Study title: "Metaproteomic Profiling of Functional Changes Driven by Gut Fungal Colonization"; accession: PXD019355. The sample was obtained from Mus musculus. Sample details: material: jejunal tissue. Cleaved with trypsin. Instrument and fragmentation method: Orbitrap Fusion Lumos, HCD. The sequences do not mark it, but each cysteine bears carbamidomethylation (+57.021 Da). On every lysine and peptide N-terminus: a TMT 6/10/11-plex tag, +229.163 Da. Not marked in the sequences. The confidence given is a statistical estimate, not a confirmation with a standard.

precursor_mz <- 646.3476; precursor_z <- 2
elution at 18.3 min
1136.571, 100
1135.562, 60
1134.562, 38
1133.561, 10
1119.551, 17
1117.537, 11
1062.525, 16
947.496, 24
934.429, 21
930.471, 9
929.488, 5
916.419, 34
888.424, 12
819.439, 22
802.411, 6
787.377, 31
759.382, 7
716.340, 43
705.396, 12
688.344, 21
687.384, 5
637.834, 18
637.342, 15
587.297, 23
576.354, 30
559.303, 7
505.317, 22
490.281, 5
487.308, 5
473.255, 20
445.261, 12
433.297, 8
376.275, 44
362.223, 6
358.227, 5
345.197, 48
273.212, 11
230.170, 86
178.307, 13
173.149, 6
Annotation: {"376.275": "y1", "505.317": "y2", "576.354": "y3", "705.396": "y4", "819.439": "y5", "947.496": "y6", "345.197": "b1", "473.255": "b2", "587.297": "b3", "716.340": "b4", "787.377": "b5", "916.419": "b6", "487.308": "y2-H2O", "687.384": "y4-H2O", "802.411": "y5-NH3", "929.488": "y6-H2O", "930.471": "y6-NH3", "445.261": "a2", "559.303": "a3", "688.344": "a4", "759.382": "a5", "888.424": "a6", "637.342": "parent-H2O^2", "637.834": "parent-NH3^2", "230.170": "whole tag"}
Match: DQNEAEK - 99%
Mods: only the fixed ones | Backbone bonds with an ion: 6 of 6 | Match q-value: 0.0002 | Measured neutral mass: 1290.681 Da | Residues whose order the peaks leave open: none